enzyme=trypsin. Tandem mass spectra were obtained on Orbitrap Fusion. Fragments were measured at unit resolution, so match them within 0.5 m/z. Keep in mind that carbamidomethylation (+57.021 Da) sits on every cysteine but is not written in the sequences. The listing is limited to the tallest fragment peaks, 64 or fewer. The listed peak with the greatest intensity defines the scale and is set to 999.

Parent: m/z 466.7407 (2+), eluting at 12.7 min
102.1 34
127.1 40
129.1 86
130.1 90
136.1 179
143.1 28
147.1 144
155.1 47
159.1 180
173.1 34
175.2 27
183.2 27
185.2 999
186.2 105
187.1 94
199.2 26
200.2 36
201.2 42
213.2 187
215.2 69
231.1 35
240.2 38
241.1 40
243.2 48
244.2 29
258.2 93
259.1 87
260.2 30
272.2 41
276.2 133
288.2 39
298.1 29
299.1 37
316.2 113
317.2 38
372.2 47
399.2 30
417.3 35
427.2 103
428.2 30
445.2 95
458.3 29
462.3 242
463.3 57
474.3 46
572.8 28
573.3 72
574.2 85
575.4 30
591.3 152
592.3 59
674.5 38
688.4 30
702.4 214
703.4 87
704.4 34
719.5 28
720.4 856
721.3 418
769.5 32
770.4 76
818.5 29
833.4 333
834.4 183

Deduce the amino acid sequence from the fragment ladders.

Precursor (2+) at m/z 466.7407: neutral mass 931.467 Da.

Reading the y ions from the C-terminus, with water plus a proton (19.018) as the start:
y1 147.1: +128.1 = K/Q
y2 276.2: +129.1 = E
y3 462.3: +186.1 = W
y4 591.3: +129.0 = E
y5 720.4: +129.1 = E
y6 833.4: +113.0 = L/I
Intact peptide (MH+) less the final y ion: 99.1 = V

Spectrum assigned to VIEEWEK (calc. 931.465 Da). The masses do not tell L from I or K from Q, so that choice is not read from the ladders.

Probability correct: 99%
Peak assignments: 185.2 is a2, 720.4 is y5, 721.3 is y5 iso1, 833.4 is y6, 462.3 is y3, 702.4 is y5-18, 213.2 is b2, 834.4 is y6 iso1, 159.1 is W immonium, 591.3 is y4, 147.1 is y1, 276.2 is y2, 445.2 is y3-17, 258.2 is y2-18, 130.1 is y1-17, 129.1 is y1-18, 574.2 is y4-17, 573.3 is y4-18, 592.3 is y4 iso1, 463.3 is y3 iso1, 417.3 is y6(2+), 575.4 is y4-17 iso1